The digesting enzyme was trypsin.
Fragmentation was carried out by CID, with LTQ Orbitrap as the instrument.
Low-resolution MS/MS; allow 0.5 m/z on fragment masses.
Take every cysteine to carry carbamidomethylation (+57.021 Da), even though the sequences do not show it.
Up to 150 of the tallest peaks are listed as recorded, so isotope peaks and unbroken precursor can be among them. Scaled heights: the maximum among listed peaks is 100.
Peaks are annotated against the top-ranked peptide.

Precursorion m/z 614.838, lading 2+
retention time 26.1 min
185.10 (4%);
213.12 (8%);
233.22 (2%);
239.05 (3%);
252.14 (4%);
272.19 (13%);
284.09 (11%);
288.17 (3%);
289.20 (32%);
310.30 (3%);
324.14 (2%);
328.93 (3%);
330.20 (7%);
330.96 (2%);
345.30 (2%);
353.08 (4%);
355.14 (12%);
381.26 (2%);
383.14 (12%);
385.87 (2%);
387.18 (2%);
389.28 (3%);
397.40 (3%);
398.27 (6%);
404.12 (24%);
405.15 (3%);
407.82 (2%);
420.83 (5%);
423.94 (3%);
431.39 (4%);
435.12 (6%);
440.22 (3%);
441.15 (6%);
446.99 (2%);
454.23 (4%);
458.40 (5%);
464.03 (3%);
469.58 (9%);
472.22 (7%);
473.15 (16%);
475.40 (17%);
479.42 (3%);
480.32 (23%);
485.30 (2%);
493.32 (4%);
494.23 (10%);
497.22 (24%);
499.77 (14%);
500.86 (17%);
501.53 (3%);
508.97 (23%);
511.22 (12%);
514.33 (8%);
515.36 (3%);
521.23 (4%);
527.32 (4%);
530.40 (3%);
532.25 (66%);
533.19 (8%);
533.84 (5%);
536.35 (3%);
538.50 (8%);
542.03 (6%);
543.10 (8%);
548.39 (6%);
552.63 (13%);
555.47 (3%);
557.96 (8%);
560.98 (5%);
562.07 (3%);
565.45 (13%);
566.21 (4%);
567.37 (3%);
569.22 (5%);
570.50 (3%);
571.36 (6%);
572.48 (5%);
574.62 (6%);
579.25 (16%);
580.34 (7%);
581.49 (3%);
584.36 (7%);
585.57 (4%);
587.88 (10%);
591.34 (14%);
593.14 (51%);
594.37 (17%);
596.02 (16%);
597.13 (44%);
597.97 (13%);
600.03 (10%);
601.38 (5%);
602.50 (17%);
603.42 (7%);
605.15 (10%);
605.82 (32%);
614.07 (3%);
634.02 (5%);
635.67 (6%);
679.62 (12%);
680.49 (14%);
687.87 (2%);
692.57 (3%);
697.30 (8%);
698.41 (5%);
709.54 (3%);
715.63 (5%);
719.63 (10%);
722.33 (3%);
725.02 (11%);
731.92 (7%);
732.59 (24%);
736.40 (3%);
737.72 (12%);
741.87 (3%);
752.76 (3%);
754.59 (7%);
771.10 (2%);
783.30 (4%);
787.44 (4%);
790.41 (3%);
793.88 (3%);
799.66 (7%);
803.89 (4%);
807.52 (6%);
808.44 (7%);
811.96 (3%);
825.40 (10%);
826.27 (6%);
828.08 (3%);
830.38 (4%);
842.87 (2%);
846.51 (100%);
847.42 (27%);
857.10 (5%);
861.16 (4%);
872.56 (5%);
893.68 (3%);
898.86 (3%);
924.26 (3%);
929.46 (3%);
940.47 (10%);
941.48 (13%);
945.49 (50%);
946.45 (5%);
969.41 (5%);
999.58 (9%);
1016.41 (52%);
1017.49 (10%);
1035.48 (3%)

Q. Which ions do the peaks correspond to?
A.
213.12 → b2
272.19 → y2-NH3
284.09 → b3
289.20 → y2
355.14 → a4
383.14 → b4
404.12 → y3
405.15 → y3 13C
475.40 → y4
480.32 → b5-NH3
497.22 → b5
508.97 → y10^2+
532.25 → y5
533.19 → y5 13C
565.45 → y11^2+
605.82 → parent-H2O^2+
680.49 → b7-NH3
697.30 → b7
698.41 → b7 13C
732.59 → y7
754.59 → b8
807.52 → b9-H2O
808.44 → b9-NH3
825.40 → b9
826.27 → b9 13C
846.51 → y8
847.42 → y8 13C
940.47 → b10
945.49 → y9
946.45 → y9 13C
999.58 → y10-NH3
1016.41 → y10
1017.49 → y10 13C

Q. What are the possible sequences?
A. VLAVNLSGADNR
Confidence in the match: 0.99

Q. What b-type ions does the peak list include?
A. b2, b3, b4, b5, b7, b8, b9 and b10.

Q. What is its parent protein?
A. Tubulin--tyrosine ligase-like protein 12 SET-like domain-containing protein (Tb11.02.0020, Q386R8), residues 115 to 126.

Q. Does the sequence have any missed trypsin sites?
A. Missed cleavages: none.